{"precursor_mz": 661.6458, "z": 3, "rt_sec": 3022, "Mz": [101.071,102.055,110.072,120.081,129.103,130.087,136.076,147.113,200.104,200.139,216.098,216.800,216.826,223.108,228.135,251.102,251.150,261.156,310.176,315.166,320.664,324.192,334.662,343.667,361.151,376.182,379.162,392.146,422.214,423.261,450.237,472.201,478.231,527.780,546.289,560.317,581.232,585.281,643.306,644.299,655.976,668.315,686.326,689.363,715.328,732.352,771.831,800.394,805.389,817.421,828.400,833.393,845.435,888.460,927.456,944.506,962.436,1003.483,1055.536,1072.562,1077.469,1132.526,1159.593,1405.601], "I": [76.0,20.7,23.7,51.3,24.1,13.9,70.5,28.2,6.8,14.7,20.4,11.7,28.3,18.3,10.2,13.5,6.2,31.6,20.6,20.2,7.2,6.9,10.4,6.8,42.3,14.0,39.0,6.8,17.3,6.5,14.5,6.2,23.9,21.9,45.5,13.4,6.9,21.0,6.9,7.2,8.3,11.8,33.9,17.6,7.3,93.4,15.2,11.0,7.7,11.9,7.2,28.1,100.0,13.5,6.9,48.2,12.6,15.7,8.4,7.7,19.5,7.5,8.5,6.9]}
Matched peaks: Q immonium (101.071), Y immonium (136.076), F immonium (120.081), b6-H2O (686.326), y1 (147.113), b7-H2O (833.393), y1-H2O (129.103), H immonium (110.072), b5-H2O (585.281), a1 (102.055), y2 (310.176), b9-H2O (1077.469), y5 (689.363), b4-H2O (422.214), y8 (1003.483), b13-H2O++ (771.831), y1-NH3 (130.087), y7 (888.460), y4 (560.317), b8-H2O (962.436), y6 (817.421), y6-NH3 (800.394), parent-NH3+++ (655.976), y9 (1132.526), b12-H2O (1405.601), b6-H2O++ (343.667), int(FED) (392.146), y3 (423.261)
Likeliest peptide: EPGRYTFEDAQEHIYK - near certain, 99%
Elemental formula: C89H127N23O29
Error: -0.7 ppm
Explained intensity: 45%
Backbone bonds with an ion: 9 of 15
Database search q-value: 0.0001
Protein match: Regulator of G-protein signaling 7 (Rgs7, O54829)
Location: 413-428
Neutral mass: 1981.916 Da
Residues whose order the peaks leave open: E1-F7

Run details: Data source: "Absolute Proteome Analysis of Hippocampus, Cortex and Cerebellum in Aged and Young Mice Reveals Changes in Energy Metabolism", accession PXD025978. Sample origin: Mus musculus. Recorded for this sample: strain: C57BL/10J; extract: SDS lysate, MED FASP LysC and trypsin digest. Proteolysis: trypsin. Precursors were fragmented using HCD; instrument: Q Exactive HF.